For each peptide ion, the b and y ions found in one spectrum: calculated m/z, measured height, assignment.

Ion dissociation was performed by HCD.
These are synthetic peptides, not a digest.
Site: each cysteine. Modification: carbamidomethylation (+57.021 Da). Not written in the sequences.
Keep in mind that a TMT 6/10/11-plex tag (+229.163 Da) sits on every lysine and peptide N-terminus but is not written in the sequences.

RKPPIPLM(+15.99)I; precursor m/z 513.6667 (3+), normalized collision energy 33
132.102 16 [y(1)]
193.639 2 [b(1) 2+]
279.137 33 [y(2)]
372.268 19 [b(2) 2+]
386.271 5 [b(1)]
469.321 6 [b(4) 2+]
489.274 17 [y(4)]
525.863 97 [b(5) 2+]
574.389 21 [b(6) 2+]
630.931 100 [b(7) 2+]
704.449 32 [b(8) 2+]
796.464 8 [y(7)]

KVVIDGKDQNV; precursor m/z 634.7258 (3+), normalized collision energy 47
118.086 3 [y(1)]
232.129 4 [y(2)]
294.218 96 [b(1) 2+]
343.752 100 [b(2) 2+]
393.286 69 [b(3) 2+]
449.828 13 [b(4) 2+]
507.342 52 [b(5) 2+]
535.852 5 [b(6) 2+]
587.428 44 [b(1)]
658.375 4 [y(10) 2+]
686.497 23 [b(2)]
771.995 3 [b(8) 2+]
785.565 17 [b(3)]
889.494 16 [y(6)]
898.649 4 [b(4)]
1004.521 6 [y(7)]
1013.676 12 [b(5)]
1070.697 4 [b(6)]
1117.605 4 [y(8)]
1216.673 3 [y(9)]
1315.742 2 [y(10)]

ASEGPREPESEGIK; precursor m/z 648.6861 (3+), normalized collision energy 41
301.207 39 [b(1)]
376.276 100 [y(1)]
388.239 34 [b(2)]
414.232 58 [b(6) 2+]
478.754 22 [b(7) 2+]
489.360 18 [y(2)]
494.779 7 [y(7) 2+]
517.282 81 [b(3)]
527.280 4 [b(8) 2+]
546.381 80 [y(3)]
574.303 74 [b(4)]
591.801 23 [b(9) 2+]
635.317 7 [b(10) 2+]
637.351 2 [y(9) 2+]
671.356 6 [b(5)]
675.424 23 [y(4)]
699.839 21 [b(11) 2+]
714.388 63 [y(11) 2+]
728.349 31 [b(12) 2+]
762.456 52 [y(5)]
778.910 4 [y(12) 2+]
784.891 10 [b(13) 2+]
822.426 16 [y(13) 2+]
827.457 4 [b(6)]
891.498 14 [y(6)]
956.500 4 [b(7)]
988.551 53 [y(7)]
1117.594 8 [y(8)]
1182.595 4 [b(9)]
1269.627 5 [b(10)]
1398.670 4 [b(11)]
1455.691 5 [b(12)]
1568.775 2 [b(13)]

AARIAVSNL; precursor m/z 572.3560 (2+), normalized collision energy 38
132.102 12 [y(1)]
246.145 24 [y(2)]
301.207 15 [b(1)]
321.218 8 [b(4) 2+]
333.177 12 [y(3)]
356.737 33 [b(5) 2+]
372.244 10 [b(2)]
406.271 26 [b(6) 2+]
449.787 41 [b(7) 2+]
506.809 100 [b(8) 2+]
528.346 10 [b(3)]
712.467 10 [b(5)]
811.535 19 [b(6)]
843.505 10 [y(8)]
898.567 12 [b(7)]
1012.610 9 [b(8)]

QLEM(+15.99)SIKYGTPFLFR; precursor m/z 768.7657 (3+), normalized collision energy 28
175.119 100 [y(1)]
358.229 50 [b(1)]
679.393 50 [y(5)]
813.452 50 [b(10) 2+]

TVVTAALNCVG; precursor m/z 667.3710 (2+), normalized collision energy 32
175.108 2 [y(2)]
331.218 2 [b(1)]
335.138 4 [y(3)]
430.286 5 [b(2)]
449.181 1 [y(4)]
529.355 10 [b(3)]
630.402 15 [b(4)]
701.440 34 [b(5)]
772.477 100 [b(6)]
885.561 37 [b(7)]
999.604 21 [b(8)]
1159.634 3 [b(9)]

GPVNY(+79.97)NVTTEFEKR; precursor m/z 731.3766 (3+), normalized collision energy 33
175.119 49 [y(1)]
266.692 100 [y(2) 2+]
287.192 57 [b(1)]
331.213 11 [y(3) 2+]
404.748 67 [y(4) 2+]
469.269 16 [y(5) 2+]
483.313 36 [b(3)]
519.793 21 [y(6) 2+]
532.377 10 [y(2)]
570.317 31 [y(7) 2+]
597.356 23 [b(4)]
619.851 3 [y(8) 2+]
661.419 3 [y(3)]
676.872 6 [y(9) 2+]
798.387 4 [y(10) 2+]
808.488 7 [y(4)]
840.385 8 [b(5)]
855.409 10 [y(11) 2+]
937.530 4 [y(5)]
953.469 19 [y(13) 2+]
1009.505 27 [b(13) 2+]
1038.578 9 [y(6)]
1053.497 13 [b(7)]
1139.626 12 [y(7)]

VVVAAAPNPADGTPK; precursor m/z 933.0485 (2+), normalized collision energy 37
329.239 48 [b(1)]
376.276 8 [y(1)]
428.307 57 [b(2)]
457.761 3 [y(7) 2+]
473.328 100 [y(2)]
527.375 48 [b(3)]
574.376 6 [y(3)]
598.413 58 [b(4)]
631.398 48 [y(4)]
669.450 72 [b(5)]
740.487 55 [b(6)]
746.425 10 [y(5)]
817.462 2 [y(6)]
914.514 30 [y(7)]
951.582 7 [b(8)]
1028.557 4 [y(8)]
1125.610 29 [y(9)]
1196.647 7 [y(10)]
1234.699 4 [b(11)]
1267.684 5 [y(11)]
1338.721 5 [y(12)]
1392.768 2 [b(13)]
1437.790 3 [y(13)]
1536.858 2 [y(14)]

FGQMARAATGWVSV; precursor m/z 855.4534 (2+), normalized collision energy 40
118.086 19 [y(1)]
205.118 59 [y(2)]
377.239 49 [b(1)]
434.260 32 [b(2)]
473.759 14 [y(9) 2+]
496.271 9 [b(7) 2+]
531.789 9 [b(8) 2+]
562.319 83 [b(3)]
582.313 19 [b(9) 2+]
610.824 93 [b(10) 2+]
693.359 61 [b(4)]
703.864 100 [b(11) 2+]
753.398 30 [b(12) 2+]
764.396 43 [b(5)]
796.914 16 [b(13) 2+]
946.510 19 [y(9)]
1017.548 13 [y(10)]
1148.588 12 [y(11)]
1220.641 42 [b(10)]
1333.668 43 [y(13)]
1406.720 16 [b(11)]